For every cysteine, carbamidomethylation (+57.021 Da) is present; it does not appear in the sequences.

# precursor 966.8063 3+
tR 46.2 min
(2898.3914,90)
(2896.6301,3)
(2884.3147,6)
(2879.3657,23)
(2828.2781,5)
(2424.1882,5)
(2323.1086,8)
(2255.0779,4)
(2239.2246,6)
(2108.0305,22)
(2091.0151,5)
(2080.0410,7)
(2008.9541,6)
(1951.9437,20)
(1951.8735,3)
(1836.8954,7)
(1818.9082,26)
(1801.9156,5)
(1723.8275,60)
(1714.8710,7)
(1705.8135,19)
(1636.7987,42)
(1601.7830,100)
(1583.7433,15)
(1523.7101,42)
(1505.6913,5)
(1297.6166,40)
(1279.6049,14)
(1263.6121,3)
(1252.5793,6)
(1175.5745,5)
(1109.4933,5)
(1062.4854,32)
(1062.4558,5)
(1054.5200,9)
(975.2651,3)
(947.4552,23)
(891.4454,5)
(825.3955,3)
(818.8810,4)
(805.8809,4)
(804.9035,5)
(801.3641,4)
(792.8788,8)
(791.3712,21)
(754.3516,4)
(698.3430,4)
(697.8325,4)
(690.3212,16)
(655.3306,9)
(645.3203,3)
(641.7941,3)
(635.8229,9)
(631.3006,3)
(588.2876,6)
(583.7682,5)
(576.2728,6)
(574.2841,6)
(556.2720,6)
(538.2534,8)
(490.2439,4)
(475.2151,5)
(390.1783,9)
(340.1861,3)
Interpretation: GGSTTAVANHNSSLPEISLDGVTNSVHSF, probability 99%
Modified residues: none
Elemental formula: C122H192N36O46
Theoretical neutral mass: 2897.3791 Da
Precursor mass error: +6.2 ppm
Explained intensity: 83%
Bonds covered: 17 of 28
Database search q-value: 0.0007
Order taken from the database: G1-A6, N9-S12, S25-V26, H27-F29
Peak annotations:
340.19 → internal LPE
390.18 → y3
475.22 → b6
556.27 → b7-H2O
574.28 → b7
576.27 → y5
583.77 → b13-H2O 2+
588.29 → y11 2+
645.32 → b8
655.33 → internal PEISLD
690.32 → y6
697.83 → b15 2+
791.37 → y7
792.88 → y15-NH3 2+
947.46 → y9
1054.52 → b22 2+
1062.49 → y10
1175.57 → y11
1279.60 → b14-H2O
1297.62 → b14
1505.69 → b16-H2O
1523.71 → b16
1601.78 → y15
1636.80 → b17
1705.81 → b18-H2O
1714.87 → y16
1723.83 → b18
1801.92 → y17
1818.91 → b19-H2O
1836.90 → b19
1951.94 → b20
2008.95 → b21
2080.04 → a22
2091.02 → b22-NH3
2108.03 → b22
2323.11 → b24
2424.19 → y23
2898.39 → precursor

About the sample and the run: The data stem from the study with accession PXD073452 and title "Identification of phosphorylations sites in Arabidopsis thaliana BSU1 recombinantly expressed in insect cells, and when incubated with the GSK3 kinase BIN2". The sample was sourced from Arabidopsis thaliana. Recombinant proteins run on SDS-PAGE, Coomassie-stained bands excised and digested with trypsin or chymotrypsin; nano-LC C18 reversed-phase separation with data-dependent MS/MS on a timsTOF Pro (PASEF) or Orbitrap Fusion (HCD, ion trap MS2). The proteins underwent chymotrypsin digestion.